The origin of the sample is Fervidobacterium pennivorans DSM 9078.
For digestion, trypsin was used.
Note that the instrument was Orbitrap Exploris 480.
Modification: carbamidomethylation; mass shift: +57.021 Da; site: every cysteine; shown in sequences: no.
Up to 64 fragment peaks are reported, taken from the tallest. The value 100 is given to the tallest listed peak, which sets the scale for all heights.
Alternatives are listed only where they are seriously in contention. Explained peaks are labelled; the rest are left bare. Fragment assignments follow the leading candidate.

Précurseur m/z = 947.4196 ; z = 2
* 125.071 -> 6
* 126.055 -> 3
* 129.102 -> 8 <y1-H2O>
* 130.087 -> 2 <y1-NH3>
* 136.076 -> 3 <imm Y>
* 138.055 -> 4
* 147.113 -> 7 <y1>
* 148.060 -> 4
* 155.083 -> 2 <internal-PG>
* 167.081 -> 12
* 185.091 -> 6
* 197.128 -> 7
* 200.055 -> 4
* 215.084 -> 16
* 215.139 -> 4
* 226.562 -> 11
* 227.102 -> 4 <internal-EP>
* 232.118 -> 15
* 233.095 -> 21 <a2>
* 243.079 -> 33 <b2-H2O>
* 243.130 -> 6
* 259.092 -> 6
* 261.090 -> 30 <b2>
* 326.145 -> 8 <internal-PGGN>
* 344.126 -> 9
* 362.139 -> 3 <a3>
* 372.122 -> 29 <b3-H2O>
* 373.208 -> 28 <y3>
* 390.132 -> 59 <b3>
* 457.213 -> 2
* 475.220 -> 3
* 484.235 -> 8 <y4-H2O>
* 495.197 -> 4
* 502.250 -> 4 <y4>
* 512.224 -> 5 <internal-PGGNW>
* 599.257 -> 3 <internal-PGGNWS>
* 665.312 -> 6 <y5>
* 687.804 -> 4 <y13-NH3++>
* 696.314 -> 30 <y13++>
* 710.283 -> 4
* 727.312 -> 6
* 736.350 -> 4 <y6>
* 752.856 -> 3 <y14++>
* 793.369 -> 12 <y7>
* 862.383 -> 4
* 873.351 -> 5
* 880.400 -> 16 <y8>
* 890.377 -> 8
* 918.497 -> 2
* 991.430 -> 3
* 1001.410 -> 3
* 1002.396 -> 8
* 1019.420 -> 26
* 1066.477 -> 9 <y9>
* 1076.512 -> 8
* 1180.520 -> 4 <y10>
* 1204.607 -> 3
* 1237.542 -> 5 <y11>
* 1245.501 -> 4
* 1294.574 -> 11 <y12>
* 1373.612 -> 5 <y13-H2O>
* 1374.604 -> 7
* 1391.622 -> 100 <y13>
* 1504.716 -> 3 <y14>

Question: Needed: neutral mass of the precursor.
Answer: That works out to 1892.825 Da: (m/z − 1.00728) × 2.

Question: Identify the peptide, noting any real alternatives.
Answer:
  EMEIPGGNWSGAYEPEK (very strong)

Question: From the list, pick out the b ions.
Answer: b2 and b3.

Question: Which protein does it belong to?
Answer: ABC-type dipeptide transport system, periplasmic component (Ferpe_1462, H9UDD8), residues 116 to 132.